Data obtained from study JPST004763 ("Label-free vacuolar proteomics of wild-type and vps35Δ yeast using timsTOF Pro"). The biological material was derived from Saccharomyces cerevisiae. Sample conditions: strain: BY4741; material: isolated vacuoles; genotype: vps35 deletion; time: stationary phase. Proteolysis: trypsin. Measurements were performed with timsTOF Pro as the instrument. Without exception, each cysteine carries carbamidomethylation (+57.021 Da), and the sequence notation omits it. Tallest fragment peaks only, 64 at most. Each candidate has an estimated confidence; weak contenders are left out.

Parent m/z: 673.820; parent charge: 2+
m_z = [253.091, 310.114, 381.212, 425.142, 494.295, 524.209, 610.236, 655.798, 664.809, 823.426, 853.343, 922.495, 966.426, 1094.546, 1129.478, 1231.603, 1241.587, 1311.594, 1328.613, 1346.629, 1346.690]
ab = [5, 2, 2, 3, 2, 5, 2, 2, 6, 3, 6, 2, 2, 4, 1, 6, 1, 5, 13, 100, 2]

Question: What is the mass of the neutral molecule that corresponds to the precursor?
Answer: Subtract 1.00728 from the m/z and multiply the result by 2: 1345.625 Da.

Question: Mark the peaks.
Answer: 381.212 [y3], 494.295 [y4], 823.426 [y7], 922.495 [y8], 1094.546 [y10], 1231.603 [y11], 253.091 [b2], 310.114 [b3], 425.142 [b4], 524.209 [b5], 853.343 [b8], 966.426 [b9], 1129.478 [b10], 664.809 [p-H2O++], 1346.629 [p]

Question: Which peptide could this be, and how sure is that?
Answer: DHGDVSNQLYAK
Confidence: high